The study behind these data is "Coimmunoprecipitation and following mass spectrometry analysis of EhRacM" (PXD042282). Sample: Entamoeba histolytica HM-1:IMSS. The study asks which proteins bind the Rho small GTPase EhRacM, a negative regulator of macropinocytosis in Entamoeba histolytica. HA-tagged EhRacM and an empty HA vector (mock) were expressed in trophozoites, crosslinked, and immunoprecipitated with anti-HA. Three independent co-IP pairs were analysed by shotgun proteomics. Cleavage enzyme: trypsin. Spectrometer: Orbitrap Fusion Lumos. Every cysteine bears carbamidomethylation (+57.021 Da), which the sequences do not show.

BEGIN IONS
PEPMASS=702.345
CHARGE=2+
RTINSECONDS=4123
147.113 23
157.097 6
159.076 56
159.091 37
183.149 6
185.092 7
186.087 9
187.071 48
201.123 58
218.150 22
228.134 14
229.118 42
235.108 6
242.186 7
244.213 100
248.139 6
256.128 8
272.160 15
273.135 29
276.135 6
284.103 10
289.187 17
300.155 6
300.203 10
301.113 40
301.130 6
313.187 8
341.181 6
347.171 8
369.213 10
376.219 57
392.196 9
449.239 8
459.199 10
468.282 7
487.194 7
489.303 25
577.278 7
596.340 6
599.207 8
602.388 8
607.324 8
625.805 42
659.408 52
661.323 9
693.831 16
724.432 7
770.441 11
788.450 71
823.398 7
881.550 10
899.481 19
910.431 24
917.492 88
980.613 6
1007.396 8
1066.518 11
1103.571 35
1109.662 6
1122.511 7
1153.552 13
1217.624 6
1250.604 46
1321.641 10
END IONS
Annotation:
  147.113 y1+
  159.076 a2+
  159.091 imm(W)
  186.087 internal AN
  187.071 b2+
  201.123 y2-NH3+
  218.150 y2+
  272.160 y3-NH3+
  273.135 internal NW-CO
  289.187 y3+
  300.155 internal EGL
  301.113 b3+
  301.130 internal NW
  376.219 y4+
  459.199 a4+
  487.194 b4+
  489.303 y5+
  599.207 b5-NH3+
  602.388 y6+
  659.408 y7+
  693.831 precursor-NH3++
  770.441 y8-H2O+
  788.450 y8+
  899.481 y9-H2O+
  917.492 y9+
  1103.571 y10+
  1217.624 y11+
Best candidate: DANWEEGLISAAK, secure
Share of listed intensity explained: 61%
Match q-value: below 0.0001
Organism: Entamoeba histolytica
Measured neutral mass: 1402.675 Da